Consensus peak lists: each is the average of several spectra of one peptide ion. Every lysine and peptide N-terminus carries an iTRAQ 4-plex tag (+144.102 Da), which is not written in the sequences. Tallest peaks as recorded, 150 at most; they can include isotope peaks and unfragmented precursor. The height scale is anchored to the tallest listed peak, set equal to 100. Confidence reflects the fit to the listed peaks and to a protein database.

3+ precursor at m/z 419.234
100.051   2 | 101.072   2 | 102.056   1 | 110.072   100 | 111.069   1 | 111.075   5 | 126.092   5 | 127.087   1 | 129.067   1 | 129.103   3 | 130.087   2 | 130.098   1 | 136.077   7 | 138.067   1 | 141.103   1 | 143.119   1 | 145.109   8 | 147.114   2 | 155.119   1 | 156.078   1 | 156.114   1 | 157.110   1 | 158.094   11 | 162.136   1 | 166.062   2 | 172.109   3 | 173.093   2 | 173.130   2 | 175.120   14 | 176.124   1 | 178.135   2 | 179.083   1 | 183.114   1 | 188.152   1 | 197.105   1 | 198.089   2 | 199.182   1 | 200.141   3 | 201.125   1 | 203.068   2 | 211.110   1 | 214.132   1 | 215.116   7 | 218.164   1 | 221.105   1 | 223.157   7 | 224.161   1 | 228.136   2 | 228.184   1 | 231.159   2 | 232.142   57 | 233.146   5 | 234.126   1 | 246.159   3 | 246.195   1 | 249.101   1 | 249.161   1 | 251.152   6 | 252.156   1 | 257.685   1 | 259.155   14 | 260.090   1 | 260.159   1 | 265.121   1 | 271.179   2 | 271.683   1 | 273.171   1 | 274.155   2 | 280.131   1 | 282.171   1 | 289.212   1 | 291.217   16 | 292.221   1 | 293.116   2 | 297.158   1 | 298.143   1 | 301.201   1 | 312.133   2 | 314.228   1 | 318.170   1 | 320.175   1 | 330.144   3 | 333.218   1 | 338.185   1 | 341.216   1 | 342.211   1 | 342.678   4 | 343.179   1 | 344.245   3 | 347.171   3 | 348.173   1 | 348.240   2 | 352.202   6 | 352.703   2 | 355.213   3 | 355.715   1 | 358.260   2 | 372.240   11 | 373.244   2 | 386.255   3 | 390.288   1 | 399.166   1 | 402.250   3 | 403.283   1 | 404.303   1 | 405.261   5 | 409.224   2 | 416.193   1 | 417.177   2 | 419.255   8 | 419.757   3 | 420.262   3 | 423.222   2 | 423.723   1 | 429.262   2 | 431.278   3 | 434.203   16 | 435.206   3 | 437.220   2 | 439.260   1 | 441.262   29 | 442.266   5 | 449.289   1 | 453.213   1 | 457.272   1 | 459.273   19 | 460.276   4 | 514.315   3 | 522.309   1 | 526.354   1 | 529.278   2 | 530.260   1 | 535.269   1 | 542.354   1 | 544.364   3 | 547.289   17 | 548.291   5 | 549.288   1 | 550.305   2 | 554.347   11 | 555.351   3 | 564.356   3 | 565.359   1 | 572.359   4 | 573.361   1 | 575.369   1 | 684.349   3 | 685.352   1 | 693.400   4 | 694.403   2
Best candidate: NLSIHLSDGR
Confidence: confident, 99%
Mods: only the fixed ones
Protein match: Glutathione reductase (GR, O15770)
Protein positions: 296-305
Taxon: Plasmodium falciparum
Residues the ladder does not order: none
Peak identities:
110.07	immonium H
111.08	immonium H isotope
145.11	cleaved tag
157.11	y1-H2O
158.09	y1-NH3
173.13	LS-CO internal
175.12	y1
176.12	y1 isotope
183.11	LS-H2O internal
201.13	LS internal
203.07	SD internal
214.13	y2-H2O
215.12	y2-NH3
223.16	IH-CO internal
224.16	IH-CO internal isotope
231.16	a1
232.14	y2
233.15	y2 isotope
251.15	IH internal
252.16	IH internal isotope
259.16	b1
260.09	SDG internal
260.16	b1 isotope
320.18	SIH-H2O internal
330.14	y3-NH3
338.19	SIH internal
342.68	y6^2
343.18	y6^2 isotope
344.25	a2
347.17	y3
348.17	y3 isotope
355.21	b5^2
355.72	b5^2 isotope
372.24	b2
373.24	b2 isotope
416.19	y4-H2O
417.18	y4-NH3
431.28	a3
434.20	y4
435.21	y4 isotope
441.26	b3-H2O
442.27	b3-H2O isotope
453.21	HLSD internal
459.27	b3
460.28	b3 isotope
529.28	y5-H2O
530.26	y5-NH3
544.36	a4
547.29	y5
548.29	y5 isotope
549.29	y5 2nd isotope
554.35	b4-H2O
555.35	b4-H2O isotope
572.36	b4
573.36	b4 isotope
684.35	y6
685.35	y6 isotope

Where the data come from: The sample was prepared from Plasmodium falciparum. These are HCD spectra.